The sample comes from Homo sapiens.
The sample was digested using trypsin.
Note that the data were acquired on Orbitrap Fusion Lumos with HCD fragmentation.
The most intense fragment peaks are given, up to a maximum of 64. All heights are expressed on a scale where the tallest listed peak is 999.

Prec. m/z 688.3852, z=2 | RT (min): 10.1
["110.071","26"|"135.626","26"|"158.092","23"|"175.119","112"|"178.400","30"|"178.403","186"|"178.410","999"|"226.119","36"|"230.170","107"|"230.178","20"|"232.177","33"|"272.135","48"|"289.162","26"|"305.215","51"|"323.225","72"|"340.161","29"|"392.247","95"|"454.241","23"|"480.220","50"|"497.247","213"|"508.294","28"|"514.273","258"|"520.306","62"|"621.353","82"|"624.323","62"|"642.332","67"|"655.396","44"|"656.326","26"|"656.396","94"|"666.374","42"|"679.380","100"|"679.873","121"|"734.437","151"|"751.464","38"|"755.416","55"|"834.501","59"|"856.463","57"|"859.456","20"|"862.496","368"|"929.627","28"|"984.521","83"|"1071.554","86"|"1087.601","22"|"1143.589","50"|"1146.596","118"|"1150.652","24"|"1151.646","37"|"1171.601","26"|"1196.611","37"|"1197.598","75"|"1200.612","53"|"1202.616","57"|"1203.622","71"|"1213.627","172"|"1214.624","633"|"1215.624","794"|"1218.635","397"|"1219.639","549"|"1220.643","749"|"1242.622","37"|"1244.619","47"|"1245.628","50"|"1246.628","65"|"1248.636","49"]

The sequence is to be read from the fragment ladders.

Converting the precursor at m/z 688.3852 (2+) to neutral mass gives 1374.756 Da.

y-ion series, C-terminus onward, starting at 19.018 (water plus a proton):
y1 175.119: +156.101 = R
y2 289.162: +114.043 = N
y4 514.273: +225.111 = maybe P + Q; order not shown
y5 642.332: +128.059 = Q
y6 755.416: +113.084 = L/I
y7 856.463: +101.047 = T
y8 984.521: +128.058 = Q
From the last y ion up to MH+: 391.24 = S with the terminal +304.21

b ions in order from the N-terminus, measured from a proton (1.007):
b1 392.247: +391.240 = S with the terminal +304.21
b2 520.306: +128.059 = Q
b3 621.353: +101.047 = T
b4 734.437: +113.084 = L/I
b5 862.496: +128.059 = Q
b7 1087.601: +225.105 = maybe P + Q; order not shown
How far from the last b ion to MH+ minus water? 270.15 = maybe N + R; order not shown

From these steps alone: [TMTpro]-SQTLQ[gap 225.105]NR. L = Leu or Ile.

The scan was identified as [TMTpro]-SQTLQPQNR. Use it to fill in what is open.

PQ accounts for the 225.105 gap (calc. 225.111).
Total: 1374.754 Da calculated, 1374.756 Da from the precursor.

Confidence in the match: very strong
What each peak is:
ion	m/z
y1	175.119
y2	289.162
y4	514.273
y5	642.332
y6	755.416
y7	856.463
y8	984.521
b1	392.247
b2	520.306
b3	621.353
b4	734.437
b5	862.496
b7	1087.601
y1-NH3	158.092
y2-NH3	272.135
y4-NH3	497.247
a5	834.501
precursor-H2O 2+	679.380
precursor-NH3 2+	679.873
internal PQN	340.161
whole tag	305.215